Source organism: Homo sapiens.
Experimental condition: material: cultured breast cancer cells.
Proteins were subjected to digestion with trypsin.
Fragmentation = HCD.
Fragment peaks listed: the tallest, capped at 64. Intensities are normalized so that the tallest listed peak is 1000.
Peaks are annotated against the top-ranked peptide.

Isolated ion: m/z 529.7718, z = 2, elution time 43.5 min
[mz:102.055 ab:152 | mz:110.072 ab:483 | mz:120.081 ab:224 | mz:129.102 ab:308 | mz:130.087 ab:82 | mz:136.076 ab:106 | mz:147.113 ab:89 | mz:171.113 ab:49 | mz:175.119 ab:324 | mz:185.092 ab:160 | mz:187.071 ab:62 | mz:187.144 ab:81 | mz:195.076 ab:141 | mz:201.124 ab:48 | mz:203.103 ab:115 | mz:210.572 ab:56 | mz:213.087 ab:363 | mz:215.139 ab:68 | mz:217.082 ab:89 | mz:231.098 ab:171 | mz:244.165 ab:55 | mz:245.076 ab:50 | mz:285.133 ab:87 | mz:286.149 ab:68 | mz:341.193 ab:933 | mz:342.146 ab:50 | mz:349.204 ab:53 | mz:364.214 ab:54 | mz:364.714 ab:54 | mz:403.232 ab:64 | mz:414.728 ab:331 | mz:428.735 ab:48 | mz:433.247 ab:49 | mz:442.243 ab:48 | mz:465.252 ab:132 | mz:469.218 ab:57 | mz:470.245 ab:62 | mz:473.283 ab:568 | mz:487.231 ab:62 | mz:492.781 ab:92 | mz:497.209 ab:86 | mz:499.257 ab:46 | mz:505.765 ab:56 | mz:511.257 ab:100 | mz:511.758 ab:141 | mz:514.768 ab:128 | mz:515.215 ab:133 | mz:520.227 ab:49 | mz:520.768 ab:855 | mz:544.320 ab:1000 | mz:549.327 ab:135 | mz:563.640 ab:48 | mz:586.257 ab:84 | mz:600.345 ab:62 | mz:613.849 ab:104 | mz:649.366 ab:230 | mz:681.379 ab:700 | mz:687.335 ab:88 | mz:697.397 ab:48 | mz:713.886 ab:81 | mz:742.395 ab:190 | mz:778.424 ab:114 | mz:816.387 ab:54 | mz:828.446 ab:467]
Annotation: 175.119 = y1+, 473.283 = y4+, 544.320 = y5+, 681.379 = y6+, 341.193 = y6++, 828.446 = y7+, 414.728 = y7++, 465.252 = y8++, 231.098 = b2+, 586.257 = b5+, 213.087 = b2-H2O+, 497.209 = b4-H2O+, 102.055 = a1+, 203.103 = a2+, 520.768 = p-H2O++, 285.133 = FH internal, 110.072 = imm(H), 120.081 = imm(F)
Assignment: (+42.01)-STFHAGQLR 0.99
Modified residues: acetylation on the N-terminus; Formula: C46H71N15O14; Error: -1.4 ppm; Matched intensity: 64%; From protein: Serine/threonine-protein kinase MARK2 (MARK2, Q7KZI7); Position in protein: 595-603; Protein's organism: Homo sapiens